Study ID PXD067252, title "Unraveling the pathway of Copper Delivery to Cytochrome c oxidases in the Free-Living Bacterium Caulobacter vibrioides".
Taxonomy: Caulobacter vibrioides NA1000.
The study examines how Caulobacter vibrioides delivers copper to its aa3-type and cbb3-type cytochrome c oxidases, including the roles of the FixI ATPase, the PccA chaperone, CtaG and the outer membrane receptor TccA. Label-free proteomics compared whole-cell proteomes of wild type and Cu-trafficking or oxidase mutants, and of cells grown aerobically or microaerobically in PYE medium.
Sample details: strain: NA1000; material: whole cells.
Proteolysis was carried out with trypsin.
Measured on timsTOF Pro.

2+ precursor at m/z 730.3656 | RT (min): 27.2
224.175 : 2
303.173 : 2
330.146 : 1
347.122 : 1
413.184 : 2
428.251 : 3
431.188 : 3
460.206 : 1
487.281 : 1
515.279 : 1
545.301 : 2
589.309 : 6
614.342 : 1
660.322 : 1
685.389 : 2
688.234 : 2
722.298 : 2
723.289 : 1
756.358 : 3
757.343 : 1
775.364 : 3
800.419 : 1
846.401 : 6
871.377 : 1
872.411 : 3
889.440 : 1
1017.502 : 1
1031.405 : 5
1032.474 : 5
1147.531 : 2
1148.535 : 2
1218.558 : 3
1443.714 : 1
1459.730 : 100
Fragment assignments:
224.175  b2-H2O+
303.173  y3+
428.251  b4+
515.279  b5+
545.301  y5+
614.342  b6+
660.322  y6+
685.389  b7+
757.343  y7-H2O+
775.364  y7+
800.419  b8+
846.401  y8+
1147.531  y11+
1148.535  y11+ 13C
1218.558  y12+
1459.730  precursor+
Plausible peptides: {"KIADSVADDIEAGR": 0.90}
Modifications: none
Bonds covered: 9 of 13
Organism: Caulobacter vibrioides
Order not shown by the fragments: K1-I2, I10-E11, A12-R14